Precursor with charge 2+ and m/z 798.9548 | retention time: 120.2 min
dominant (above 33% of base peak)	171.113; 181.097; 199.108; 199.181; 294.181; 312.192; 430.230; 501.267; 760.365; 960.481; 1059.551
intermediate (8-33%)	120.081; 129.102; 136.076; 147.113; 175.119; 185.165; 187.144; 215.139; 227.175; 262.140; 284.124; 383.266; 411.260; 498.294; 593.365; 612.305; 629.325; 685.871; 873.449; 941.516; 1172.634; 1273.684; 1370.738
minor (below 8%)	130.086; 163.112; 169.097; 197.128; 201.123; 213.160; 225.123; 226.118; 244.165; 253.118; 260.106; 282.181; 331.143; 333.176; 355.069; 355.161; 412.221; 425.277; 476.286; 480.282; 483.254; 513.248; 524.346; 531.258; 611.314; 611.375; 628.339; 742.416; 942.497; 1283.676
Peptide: LIPTLVSIMQAPADK, confident, 99%
PTMs: none
Mass error: -0.4 ppm
Backbone bonds with an ion: 14 of 14
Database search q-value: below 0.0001
Protein: Importin-9 (IPO9, Q96P70)
Measured neutral mass: 1595.895 Da
Residues whose order the peaks leave open: none
Interpreted peaks:
y(1)-H2O+: 129.102
y(1)-NH3+: 130.086
y(1)+: 147.113
int(AP): 169.097
int(PT-CO): 171.113
int(PT-H2O): 181.097
int(LV-CO): 185.165
int(TL-CO): 187.144
int(TL-H2O): 197.128
int(PT): 199.108
a(2)+: 199.181
int(SI): 201.123
int(LV): 213.160
int(TL): 215.139
b(2)+: 227.175
int(MQ): 260.106
y(2)+: 262.140
int(PAD): 284.124
int(IPT-H2O): 294.181
int(IPT): 312.192
int(MQA): 331.143
y(3)+: 333.176
int(APAD): 355.161
int(PTLV): 411.260
y(4)-H2O+: 412.221
b(4)+: 425.277
y(4)+: 430.230
y(5)-H2O+: 483.254
int(PTLVS): 498.294
y(5)+: 501.267
y(6)-H2O+: 611.314
int(PTLVSI): 611.375
y(6)-NH3+: 612.305
y(12)-H2O++: 628.339
y(6)+: 629.325
y(13)++: 685.871
y(14)++: 742.416
y(7)+: 760.365
y(8)+: 873.449
y(9)+: 960.481
y(10)+: 1059.551
y(11)+: 1172.634
y(12)+: 1273.684
y(13)+: 1370.738

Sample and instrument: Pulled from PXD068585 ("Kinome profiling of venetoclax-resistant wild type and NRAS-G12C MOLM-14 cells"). This sample is of Homo sapiens origin. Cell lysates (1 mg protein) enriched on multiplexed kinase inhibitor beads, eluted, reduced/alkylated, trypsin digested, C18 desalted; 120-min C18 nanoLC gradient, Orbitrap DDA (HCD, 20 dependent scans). The sample: strain: MOLM-14; material: cells; genotype: NRAS G12C; extract: multiplexed kinase inhibitor bead enrichment. Peptides were generated by digestion with trypsin. Instrument used: Q Exactive HF. Fragmentation used: HCD.